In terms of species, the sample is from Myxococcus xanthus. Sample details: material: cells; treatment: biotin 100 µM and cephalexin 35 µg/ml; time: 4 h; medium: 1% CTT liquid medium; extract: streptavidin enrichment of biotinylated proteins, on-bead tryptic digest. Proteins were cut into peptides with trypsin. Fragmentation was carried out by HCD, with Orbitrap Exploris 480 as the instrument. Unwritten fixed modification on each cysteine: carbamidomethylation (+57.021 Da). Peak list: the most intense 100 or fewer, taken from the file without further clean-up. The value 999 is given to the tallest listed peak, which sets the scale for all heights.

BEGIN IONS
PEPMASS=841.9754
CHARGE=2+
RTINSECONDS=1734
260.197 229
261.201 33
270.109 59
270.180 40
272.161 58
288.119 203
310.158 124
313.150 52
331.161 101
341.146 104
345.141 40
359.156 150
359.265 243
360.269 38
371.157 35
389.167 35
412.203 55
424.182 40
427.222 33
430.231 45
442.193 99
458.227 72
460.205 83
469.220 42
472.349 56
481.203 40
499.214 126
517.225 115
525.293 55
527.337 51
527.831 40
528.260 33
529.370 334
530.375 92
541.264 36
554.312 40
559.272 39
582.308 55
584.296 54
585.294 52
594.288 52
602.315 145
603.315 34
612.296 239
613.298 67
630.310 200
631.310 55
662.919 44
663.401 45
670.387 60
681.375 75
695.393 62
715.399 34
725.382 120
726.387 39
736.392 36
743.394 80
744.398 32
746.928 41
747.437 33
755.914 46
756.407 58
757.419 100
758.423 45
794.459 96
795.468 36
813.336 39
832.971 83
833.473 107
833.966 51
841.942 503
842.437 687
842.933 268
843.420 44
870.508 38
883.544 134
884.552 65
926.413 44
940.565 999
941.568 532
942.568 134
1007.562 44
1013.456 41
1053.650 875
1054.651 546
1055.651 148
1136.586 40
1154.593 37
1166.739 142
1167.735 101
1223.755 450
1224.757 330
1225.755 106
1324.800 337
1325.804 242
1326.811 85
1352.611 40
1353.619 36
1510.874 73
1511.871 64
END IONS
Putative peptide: ATGETGIIGK[+226.0776]GIVIK
Estimated confidence: 0.90
Elemental formula: C75H131N19O22S | Theoretical neutral mass: 1681.9437 Da | Explained intensity: 73% | Bonds covered: 11 of 14 | Organism: Myxococcus xanthus | Measured neutral mass: 1681.936 Da | Order taken from the database: A1-T2, G3-E4, I14-K15
Identified fragments: 260.197 [y2], 359.265 [y3], 472.349 [y4], 529.370 [y5], 883.544 [y6], 940.565 [y7], 1053.650 [y8], 1166.739 [y9], 1223.755 [y10], 1324.800 [y11], 1510.874 [y13], 359.156 [b4], 460.205 [b5], 517.225 [b6], 630.310 [b7], 743.394 [b8], 1154.593 [b10], 746.928 [y13-H2O^2], 341.146 [b4-H2O], 442.193 [b5-H2O], 499.214 [b6-H2O], 612.296 [b7-H2O], 725.382 [b8-H2O], 1136.586 [b10-H2O], 331.161 [a4], 602.315 [a7], 715.399 [a8], 832.971 [parent-H2O^2], 833.473 [parent-NH3^2], 270.109 [TGE-H2O internal], 270.180 [GIV internal], 272.161 [TGI internal], 288.119 [TGE internal], 345.141 [GETG internal], 389.167 [TGET internal], 412.203 [GK[+226.0776] internal], 469.220 [GK[+226.0776]G internal], 582.308 [IGK[+226.0776]G internal], 261.201 [y2 iso1], 360.269 [y3 iso1], 530.375 [y5 iso1], 603.315 [a7 iso1], 613.298 [b7-H2O iso1], 631.310 [b7 iso1], 726.387 [b8-H2O iso1], 744.398 [b8 iso1], 747.437 [y13-H2O^2 iso1], 884.552 [y6 iso1], 941.568 [y7 iso1], 942.568 [y7 iso2], 1054.651 [y8 iso1], 1055.651 [y8 iso2], 1167.735 [y9 iso1], 1224.757 [y10 iso1], 1225.755 [y10 iso2], 1325.804 [y11 iso1], 1326.811 [y11 iso2], 1511.871 [y13 iso1]